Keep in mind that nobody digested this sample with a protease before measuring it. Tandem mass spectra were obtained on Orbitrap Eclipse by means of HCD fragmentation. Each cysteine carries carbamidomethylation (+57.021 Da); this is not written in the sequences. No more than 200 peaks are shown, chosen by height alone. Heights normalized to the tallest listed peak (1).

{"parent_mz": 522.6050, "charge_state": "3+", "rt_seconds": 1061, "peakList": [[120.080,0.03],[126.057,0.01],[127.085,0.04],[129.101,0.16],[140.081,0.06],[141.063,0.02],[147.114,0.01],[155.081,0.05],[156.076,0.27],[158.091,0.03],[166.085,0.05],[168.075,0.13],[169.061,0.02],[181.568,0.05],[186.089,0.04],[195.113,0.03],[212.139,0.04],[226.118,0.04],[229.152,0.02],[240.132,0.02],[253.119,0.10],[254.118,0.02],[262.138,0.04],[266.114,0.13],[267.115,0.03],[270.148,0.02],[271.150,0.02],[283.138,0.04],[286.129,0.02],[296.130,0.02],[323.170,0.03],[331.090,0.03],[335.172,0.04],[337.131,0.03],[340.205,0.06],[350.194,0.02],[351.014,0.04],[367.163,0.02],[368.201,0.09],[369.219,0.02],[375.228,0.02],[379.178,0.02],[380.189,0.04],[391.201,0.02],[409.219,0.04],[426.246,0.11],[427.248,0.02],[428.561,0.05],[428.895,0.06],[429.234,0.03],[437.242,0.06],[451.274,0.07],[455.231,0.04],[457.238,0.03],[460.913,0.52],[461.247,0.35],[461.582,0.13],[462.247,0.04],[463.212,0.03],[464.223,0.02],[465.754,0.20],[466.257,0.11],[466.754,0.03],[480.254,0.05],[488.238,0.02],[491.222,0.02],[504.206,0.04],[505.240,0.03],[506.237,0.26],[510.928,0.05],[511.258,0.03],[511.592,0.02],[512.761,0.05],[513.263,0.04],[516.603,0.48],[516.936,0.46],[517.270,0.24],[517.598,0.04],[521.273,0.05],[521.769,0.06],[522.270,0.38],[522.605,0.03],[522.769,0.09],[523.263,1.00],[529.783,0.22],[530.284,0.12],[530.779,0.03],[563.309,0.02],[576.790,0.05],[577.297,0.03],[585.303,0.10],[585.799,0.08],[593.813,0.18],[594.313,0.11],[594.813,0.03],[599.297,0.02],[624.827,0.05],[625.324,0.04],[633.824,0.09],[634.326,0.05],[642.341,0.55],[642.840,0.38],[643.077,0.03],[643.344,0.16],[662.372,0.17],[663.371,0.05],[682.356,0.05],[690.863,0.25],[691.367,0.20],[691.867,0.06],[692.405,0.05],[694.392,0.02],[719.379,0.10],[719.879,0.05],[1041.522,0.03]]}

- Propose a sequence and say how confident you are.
  QGPPQQGGHPRPPRG - 99%

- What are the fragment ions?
  642.341: y12(2+); 460.913: y13(3+); 516.603: prec-H2O(3+); 516.936: prec-H2O(3+) M+1; 642.840: y12(2+) M+1; 461.247: y13(3+) M+1; 690.863: y13(2+); 517.270: prec-H2O(3+) M+2; 529.783: y10(2+); 691.367: y13(2+) M+1; 465.754: y9(2+); 593.813: y11(2+); 662.372: y6-NH3; 643.344: y12(2+) M+2; 461.582: y13(3+) M+2; 266.114: b3-NH3; 168.075: b2-H2O; 530.284: y10(2+) M+1; 426.246: y4; 594.313: y11(2+) M+1; 466.257: y9(2+) M+1; 585.303: y11-NH3(2+); 719.379: y14(2+); 633.824: y12-NH3(2+); 585.799: y11-NH3(2+) M+1; 428.895: y12(3+) M+1; 691.867: y13(2+) M+2; 340.205: y6(2+); 437.242: y8(2+); 428.561: y12(3+); 682.356: y13-NH3(2+); 663.371: y6-NH3 M+1; 634.326: y12-NH3(2+) M+1; 719.879: y14(2+) M+1; 155.081: internal-GP; 226.118: internal-PQ; 186.089: b2; 127.085: internal-GP-CO; 380.189: b4; 283.138: b3; 409.219: y4-NH3; 594.813: y11(2+) M+2; 457.238: y9-NH3(2+); 267.115: b3-NH3 M+1; 323.170: internal-PPQ; 522.605: prec(3+); 195.113: internal-PP; 1041.522: y10-NH3; 158.091: a2; 427.248: y4 M+1; 491.222: b5-NH3; 169.061: b2-NH3